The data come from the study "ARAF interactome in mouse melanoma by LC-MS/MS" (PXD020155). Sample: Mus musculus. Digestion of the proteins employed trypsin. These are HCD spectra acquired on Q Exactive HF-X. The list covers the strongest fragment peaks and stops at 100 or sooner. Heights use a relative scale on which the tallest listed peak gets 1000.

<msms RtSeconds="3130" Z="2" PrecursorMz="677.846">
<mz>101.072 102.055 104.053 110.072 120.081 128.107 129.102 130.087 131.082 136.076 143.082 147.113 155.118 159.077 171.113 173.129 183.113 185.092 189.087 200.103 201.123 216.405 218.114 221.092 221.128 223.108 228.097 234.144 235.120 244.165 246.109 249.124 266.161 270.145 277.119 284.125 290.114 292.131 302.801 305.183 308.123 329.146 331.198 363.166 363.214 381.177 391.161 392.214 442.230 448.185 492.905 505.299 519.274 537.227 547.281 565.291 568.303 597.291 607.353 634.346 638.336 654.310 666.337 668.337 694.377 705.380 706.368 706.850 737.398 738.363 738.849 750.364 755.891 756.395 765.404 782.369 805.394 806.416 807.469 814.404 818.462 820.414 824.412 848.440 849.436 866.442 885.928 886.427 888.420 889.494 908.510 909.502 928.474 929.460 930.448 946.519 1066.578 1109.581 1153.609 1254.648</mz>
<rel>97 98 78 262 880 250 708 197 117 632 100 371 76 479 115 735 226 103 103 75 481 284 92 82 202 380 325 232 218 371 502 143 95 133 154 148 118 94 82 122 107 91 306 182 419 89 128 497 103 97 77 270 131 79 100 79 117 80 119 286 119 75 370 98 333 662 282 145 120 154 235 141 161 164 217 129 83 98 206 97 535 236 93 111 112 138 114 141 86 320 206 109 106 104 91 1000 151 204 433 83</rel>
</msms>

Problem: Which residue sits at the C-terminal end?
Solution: K, that is, lysine.

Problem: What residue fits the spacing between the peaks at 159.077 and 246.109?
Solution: That is a gap of 87.032, so it matches serine (S) (residue mass 87.032).

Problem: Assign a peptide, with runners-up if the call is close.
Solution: TGSYGALAEISASK
Confidence: confident

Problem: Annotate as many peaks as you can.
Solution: [(147.11, "y_1+"), (234.14, "y_2+"), (305.18, "y_3+"), (392.21, "y_4+"), (505.30, "y_5+"), (634.35, "y_6+"), (705.38, "y_7+"), (818.46, "y_8+"), (889.49, "y_9+"), (946.52, "y_10+"), (1109.58, "y_11+"), (159.08, "b_2+"), (246.11, "b_3+"), (537.23, "b_6+"), (129.10, "y_1-H2O+"), (130.09, "y_1-NH3+"), (228.10, "b_3-H2O+"), (391.16, "b_4-H2O+"), (448.19, "b_5-H2O+"), (131.08, "a_2+"), (218.11, "a_3+"), (290.11, "internal-GSY-H2O"), (292.13, "internal-YGA"), (308.12, "internal-GSY"), (102.06, "imm(E)"), (136.08, "imm(Y)")]
Probably mixed in: VTSGTTLSYLSPK, charge 2, m/z 677.37; its peaks: b_2+ 201.12, y_2+ 244.17, y_3+ 331.20, y_6+ 694.38, y_8+ 908.51, y_10+ 1066.58, y_11+ 1153.61